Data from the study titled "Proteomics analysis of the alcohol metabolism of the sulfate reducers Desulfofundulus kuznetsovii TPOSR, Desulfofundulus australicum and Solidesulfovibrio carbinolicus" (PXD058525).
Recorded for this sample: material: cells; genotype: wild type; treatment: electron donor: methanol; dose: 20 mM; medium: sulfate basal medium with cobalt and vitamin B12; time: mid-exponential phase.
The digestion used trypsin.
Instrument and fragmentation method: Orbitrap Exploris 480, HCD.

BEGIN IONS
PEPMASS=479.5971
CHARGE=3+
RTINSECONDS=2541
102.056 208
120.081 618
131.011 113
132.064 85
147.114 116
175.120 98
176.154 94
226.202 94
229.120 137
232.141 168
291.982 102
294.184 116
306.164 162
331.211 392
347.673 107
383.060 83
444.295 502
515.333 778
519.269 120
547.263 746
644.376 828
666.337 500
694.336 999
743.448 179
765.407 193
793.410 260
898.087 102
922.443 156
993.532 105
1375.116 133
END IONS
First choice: RDFGAFVEALVGR
ID confidence: 99%
Modifications: none
Chemical formula: C65H101N19O18
Calculated mass: 1435.7572 Da
Share of listed intensity explained: 84%
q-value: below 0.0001
Protein match: Glycoside hydrolase family 42 N-terminal domain-containing protein (C3Y92_16805, A0A4P6HQ27)
Residues: 194-206
Interpreted peaks:
mz,ion
102.06,imm E
120.08,imm F
175.12,y1
229.12,internal VE
232.14,y2
331.21,y3
347.67,b6²⁺
444.30,y4
515.33,y5
519.27,a5
547.26,b5
644.38,y6
666.34,a6
694.34,b6
743.45,y7
765.41,a7
793.41,b7
922.44,b8